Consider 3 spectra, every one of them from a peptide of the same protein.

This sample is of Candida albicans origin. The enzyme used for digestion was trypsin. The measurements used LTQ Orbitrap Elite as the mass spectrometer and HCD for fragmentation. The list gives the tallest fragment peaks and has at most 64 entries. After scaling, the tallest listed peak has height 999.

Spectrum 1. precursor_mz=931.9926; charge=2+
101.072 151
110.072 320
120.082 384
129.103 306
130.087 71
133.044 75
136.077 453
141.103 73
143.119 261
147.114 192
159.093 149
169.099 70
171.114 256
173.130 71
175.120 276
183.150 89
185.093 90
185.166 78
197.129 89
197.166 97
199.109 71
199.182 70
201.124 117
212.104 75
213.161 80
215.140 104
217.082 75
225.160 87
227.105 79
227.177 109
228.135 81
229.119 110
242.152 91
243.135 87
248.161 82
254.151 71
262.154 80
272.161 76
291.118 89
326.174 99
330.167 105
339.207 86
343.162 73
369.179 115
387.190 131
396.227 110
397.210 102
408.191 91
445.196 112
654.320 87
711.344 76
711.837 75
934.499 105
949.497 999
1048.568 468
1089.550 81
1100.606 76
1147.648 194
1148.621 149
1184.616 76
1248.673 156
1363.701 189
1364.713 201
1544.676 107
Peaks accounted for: 175.120 y1 | 949.497 y8 | 1048.568 y9 | 1248.673 y11 | 1363.701 y12 | 171.114 b2 | 272.161 b3 | 387.190 b4 | 254.151 b3-H2O | 369.179 b4-H2O | 143.119 a2 | 330.167 ITD internal | 445.196 TDLD internal | 120.082 imm(F) | 133.044 imm(C(cam)) | 1364.713 y12 13C
Assignment: GITDLDTVVPSIFAC(cam)VR
Conf.: 99%

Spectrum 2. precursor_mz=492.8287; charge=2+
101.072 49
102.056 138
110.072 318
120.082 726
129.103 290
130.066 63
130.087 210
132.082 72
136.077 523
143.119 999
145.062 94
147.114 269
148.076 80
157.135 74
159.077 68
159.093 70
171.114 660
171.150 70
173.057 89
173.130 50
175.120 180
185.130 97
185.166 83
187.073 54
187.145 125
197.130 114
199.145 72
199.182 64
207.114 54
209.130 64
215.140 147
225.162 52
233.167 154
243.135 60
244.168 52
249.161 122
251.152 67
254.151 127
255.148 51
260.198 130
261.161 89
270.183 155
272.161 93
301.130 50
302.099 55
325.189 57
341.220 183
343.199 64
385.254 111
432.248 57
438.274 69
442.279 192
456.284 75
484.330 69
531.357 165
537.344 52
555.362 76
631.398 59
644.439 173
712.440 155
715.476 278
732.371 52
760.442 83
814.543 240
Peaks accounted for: 147.114 y1 | 260.198 y2 | 531.357 y5 | 644.439 y6 | 715.476 y7 | 814.543 y8 | 171.114 b2 | 270.183 b3 | 341.220 b4 | 129.103 y1-H2O | 130.087 y1-NH3 | 143.119 a2 | 254.151 LGT-H2O internal | 272.161 LGT internal | 343.199 ALGT internal
Assignment: AVVALGTLIK
Conf.: 99%

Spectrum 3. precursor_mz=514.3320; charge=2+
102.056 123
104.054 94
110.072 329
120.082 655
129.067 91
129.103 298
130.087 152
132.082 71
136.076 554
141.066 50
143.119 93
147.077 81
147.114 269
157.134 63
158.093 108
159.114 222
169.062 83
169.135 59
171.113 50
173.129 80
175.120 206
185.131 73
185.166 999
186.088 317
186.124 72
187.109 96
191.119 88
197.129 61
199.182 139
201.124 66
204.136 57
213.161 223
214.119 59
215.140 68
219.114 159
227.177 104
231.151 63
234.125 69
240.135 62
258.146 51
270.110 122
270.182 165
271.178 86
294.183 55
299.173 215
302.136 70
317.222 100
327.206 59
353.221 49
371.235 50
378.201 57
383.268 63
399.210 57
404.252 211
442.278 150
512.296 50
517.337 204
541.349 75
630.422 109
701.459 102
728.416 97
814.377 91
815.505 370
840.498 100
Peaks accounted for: 147.114 y1 | 317.222 y3 | 404.252 y4 | 517.337 y5 | 630.422 y6 | 701.459 y7 | 815.505 y8 | 213.161 b2 | 327.206 b3 | 129.103 y1-H2O | 130.087 y1-NH3 | 185.166 a2 | 240.135 ISG-H2O internal | 258.146 ISG internal | 299.173 NAI internal
Assignment: LVNAIISGIK
Conf.: 98%

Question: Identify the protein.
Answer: Gcn1p (GCN1, A0A1D8PIR2).